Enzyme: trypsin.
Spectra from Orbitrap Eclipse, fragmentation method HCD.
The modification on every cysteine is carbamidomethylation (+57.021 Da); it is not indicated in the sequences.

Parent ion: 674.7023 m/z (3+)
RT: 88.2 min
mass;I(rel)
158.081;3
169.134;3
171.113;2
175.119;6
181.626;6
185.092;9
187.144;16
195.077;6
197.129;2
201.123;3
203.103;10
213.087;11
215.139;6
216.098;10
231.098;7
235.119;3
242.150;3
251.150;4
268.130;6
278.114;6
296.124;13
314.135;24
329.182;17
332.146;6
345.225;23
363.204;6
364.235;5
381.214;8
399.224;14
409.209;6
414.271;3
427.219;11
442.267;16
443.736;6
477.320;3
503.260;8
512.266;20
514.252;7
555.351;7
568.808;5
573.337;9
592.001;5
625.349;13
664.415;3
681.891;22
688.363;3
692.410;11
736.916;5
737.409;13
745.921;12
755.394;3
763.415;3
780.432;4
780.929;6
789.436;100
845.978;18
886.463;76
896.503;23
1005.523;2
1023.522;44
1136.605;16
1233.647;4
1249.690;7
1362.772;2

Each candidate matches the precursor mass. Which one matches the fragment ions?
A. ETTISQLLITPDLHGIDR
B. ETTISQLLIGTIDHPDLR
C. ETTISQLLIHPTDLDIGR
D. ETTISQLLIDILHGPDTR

Answer: C
Match counts for b and y ions: 15 for A, 15 for B, 19 for C and 15 for D.

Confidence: 99%
Annotated peaks: 175.119 is y1 | 345.225 is y3 | 573.337 is y5 | 688.363 is y6 | 886.463 is y8 | 443.736 is y8(2+) | 1023.522 is y9 | 512.266 is y9(2+) | 1136.605 is y10 | 1249.690 is y11 | 625.349 is y11(2+) | 1362.772 is y12 | 681.891 is y12(2+) | 745.921 is y13(2+) | 789.436 is y14(2+) | 845.978 is y15(2+) | 896.503 is y16(2+) | 231.098 is b2 | 332.146 is b3 | 503.260 is y9-H2O(2+) | 736.916 is y13-H2O(2+) | 737.409 is y13-NH3(2+) | 780.432 is y14-H2O(2+) | 780.929 is y14-NH3(2+) | 213.087 is b2-H2O | 314.135 is b3-H2O | 427.219 is b4-H2O | 514.252 is b5-H2O | 755.394 is b7-H2O | 203.103 is a2 | 171.113 is internal IG | 187.144 is internal TI-CO | 197.129 is internal TI-H2O | 201.123 is internal IS | 215.139 is internal TI | 216.098 is internal SQ | 235.119 is internal HP | 242.150 is internal QL | 251.150 is internal IH | 329.182 is internal ISQ | 364.235 is internal LIH | 399.224 is internal LDIG | 442.267 is internal ISQL | 477.320 is internal LLIH